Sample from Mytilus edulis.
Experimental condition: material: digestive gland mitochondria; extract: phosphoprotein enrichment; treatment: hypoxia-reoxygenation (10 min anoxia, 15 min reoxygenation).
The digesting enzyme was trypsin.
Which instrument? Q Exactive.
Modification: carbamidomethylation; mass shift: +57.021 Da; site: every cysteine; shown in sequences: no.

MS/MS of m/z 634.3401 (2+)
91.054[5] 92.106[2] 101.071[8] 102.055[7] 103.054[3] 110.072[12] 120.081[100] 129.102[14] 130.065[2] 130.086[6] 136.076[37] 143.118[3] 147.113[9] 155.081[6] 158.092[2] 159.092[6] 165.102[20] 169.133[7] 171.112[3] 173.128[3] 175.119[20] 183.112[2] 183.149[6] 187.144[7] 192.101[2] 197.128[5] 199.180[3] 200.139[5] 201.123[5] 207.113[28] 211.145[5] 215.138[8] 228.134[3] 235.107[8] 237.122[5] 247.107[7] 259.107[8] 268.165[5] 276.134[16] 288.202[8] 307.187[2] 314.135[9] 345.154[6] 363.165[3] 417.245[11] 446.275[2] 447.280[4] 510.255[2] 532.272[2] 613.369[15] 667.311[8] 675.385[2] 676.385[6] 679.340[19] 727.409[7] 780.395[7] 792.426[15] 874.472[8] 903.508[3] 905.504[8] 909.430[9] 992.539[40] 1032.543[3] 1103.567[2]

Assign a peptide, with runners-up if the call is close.
FQSLIFDLER (high)

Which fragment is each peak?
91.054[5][?] 92.106[2][?] 101.071[8][imm Q] 102.055[7][imm E] 103.054[3][?] 110.072[12][?] 120.081[100][imm F] 129.102[14][?] 130.065[2][?] 130.086[6][?] 136.076[37][?] 143.118[3][?] 147.113[9][?] 155.081[6][?] 158.092[2][y1-NH3] 159.092[6][?] 165.102[20][?] 169.133[7][?] 171.112[3][?] 173.128[3][internal SL-CO] 175.119[20][y1] 183.112[2][internal SL-H2O] 183.149[6][?] 187.144[7][?] 192.101[2][?] 197.128[5][?] 199.180[3][?] 200.139[5][?] 201.123[5][internal SL] 207.113[28][?] 211.145[5][?] 215.138[8][?] 228.134[3][?] 235.107[8][?] 237.122[5][?] 247.107[7][?] 259.107[8][b2-NH3] 268.165[5][?] 276.134[16][b2] 288.202[8][?] 307.187[2][?] 314.135[9][?] 345.154[6][b3-H2O] 363.165[3][b3] 417.245[11][y3] 446.275[2][?] 447.280[4][?] 510.255[2][?] 532.272[2][y4] 613.369[15][?] 667.311[8][?] 675.385[2][?] 676.385[6][?] 679.340[19][y5] 727.409[7][?] 780.395[7][?] 792.426[15][y6] 874.472[8][?] 903.508[3][?] 905.504[8][y7] 909.430[9][?] 992.539[40][y8] 1032.543[3][?] 1103.567[2][y9-NH3]

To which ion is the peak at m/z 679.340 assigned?
Assignment for m/z 679.340: y5, i.e. the last 5 residues (FDLER), charge 1+.

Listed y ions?
y1, y3, y4, y5, y6, y7 and y8.

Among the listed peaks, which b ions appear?
b2 and b3.

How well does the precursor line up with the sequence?
Calculated m/z: 634.3377; error: +3.8 ppm.